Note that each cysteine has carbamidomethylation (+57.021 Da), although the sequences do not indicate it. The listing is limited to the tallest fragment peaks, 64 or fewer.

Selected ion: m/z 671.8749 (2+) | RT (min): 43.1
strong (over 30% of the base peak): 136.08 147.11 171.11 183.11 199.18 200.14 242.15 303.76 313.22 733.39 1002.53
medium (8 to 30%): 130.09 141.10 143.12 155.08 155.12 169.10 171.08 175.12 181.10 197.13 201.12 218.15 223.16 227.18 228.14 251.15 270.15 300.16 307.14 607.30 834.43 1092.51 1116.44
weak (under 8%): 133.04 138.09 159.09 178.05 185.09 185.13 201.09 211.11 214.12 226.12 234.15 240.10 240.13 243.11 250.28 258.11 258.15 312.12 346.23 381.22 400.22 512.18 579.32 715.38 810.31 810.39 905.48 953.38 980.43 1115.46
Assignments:
* 147.11 = y1 +K
* 381.22 = y3 +SF
* 579.32 = y5 +PT
* 733.39 = y7 +PG
* 834.43 = y8 +T
* 905.48 = y9 +A
* 1002.53 = y10 +P
* 171.11 = b2 +LG
* 242.15 = b3 +A
* 130.09 = y1-NH3
* 715.38 = y7-H2O
* 143.12 = a2
* 228.14 = int GAV
* 270.15 = int PAT
First choice: LGAVPATPGPTSFK
Probability correct: 99%
Error: +4.5 ppm
Bond coverage: 9 of 13
Source protein: Zinc finger protein 512 (ZNF512, A0A3Q2H6B7)
Location: 5-18
Organism: Equus caballus
Stretches of unproven order: L1-G2, P8-G9, P10-T11, S12-F13

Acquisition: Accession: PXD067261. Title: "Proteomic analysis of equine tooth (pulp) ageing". The sample was taken from Equus caballus. Sample conditions: material: dental pulp of cheek tooth; extract: guanidine hydrochloride extract. Proteins were proteolysed with trypsin. Measurements were performed with Q Exactive HF as the instrument.